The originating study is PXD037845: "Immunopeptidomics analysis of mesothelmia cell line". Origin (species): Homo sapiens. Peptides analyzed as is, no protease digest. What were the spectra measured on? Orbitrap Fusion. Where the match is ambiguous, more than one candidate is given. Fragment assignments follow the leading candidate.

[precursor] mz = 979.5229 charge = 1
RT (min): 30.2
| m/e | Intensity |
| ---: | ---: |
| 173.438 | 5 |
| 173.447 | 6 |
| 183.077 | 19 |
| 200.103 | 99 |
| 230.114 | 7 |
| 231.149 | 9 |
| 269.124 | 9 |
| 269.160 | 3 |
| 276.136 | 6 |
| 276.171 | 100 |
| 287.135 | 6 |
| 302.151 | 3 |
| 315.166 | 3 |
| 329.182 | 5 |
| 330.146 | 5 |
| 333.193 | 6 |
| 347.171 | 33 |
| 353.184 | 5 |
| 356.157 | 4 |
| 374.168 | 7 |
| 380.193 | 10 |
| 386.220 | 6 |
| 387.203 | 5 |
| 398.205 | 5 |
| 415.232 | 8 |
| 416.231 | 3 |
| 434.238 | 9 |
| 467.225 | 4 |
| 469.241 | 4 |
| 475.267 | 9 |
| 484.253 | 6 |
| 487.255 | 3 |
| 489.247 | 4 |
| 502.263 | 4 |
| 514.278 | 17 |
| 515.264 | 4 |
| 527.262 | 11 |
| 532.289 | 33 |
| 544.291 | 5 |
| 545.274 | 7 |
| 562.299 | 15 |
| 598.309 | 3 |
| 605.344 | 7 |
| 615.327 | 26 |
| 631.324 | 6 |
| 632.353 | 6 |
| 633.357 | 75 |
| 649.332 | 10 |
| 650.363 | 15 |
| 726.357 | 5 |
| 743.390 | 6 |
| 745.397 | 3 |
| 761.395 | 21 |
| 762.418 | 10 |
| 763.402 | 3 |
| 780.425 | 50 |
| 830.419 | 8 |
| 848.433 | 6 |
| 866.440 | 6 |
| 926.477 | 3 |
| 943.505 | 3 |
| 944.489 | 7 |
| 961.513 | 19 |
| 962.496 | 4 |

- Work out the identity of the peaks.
  b2 = 200.10 | internal TQ = 230.11 | internal GTQ-H2O = 269.12 | internal QF = 276.14 | internal FK = 276.17 | internal GTQ = 287.14 | y3-H2O = 329.18 | internal FKG = 333.19 | b3 = 347.17 | internal GTQS = 374.17 | internal KGTQ = 415.23 | internal FKGT = 434.24 | b4 = 475.27 | y5-H2O = 487.26 | b5-H2O = 514.28 | b5-NH3 = 515.26 | b5 = 532.29 | b6-H2O = 615.33 | y6 = 633.36 | b7-H2O = 743.39 | b7 = 761.40 | y7-H2O = 762.42 | y7-NH3 = 763.40 | y7 = 780.43 | b8-H2O = 830.42 | b8 = 848.43 | parent-H2O = 961.51 | parent-NH3 = 962.50

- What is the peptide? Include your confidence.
  1. AQFKGTQSL: very strong, 99%

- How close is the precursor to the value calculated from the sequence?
  The error is +2.2 ppm, given a calculated m/z of 979.5207.

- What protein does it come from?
  Protein TASOR (TASOR, Q9UK61), residues 836 to 844.

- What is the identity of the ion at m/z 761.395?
  At m/z 761.395 the ion is b7, which denotes the first 7 residues (AQFKGTQ), charge 1+.

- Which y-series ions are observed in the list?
  y6 and y7.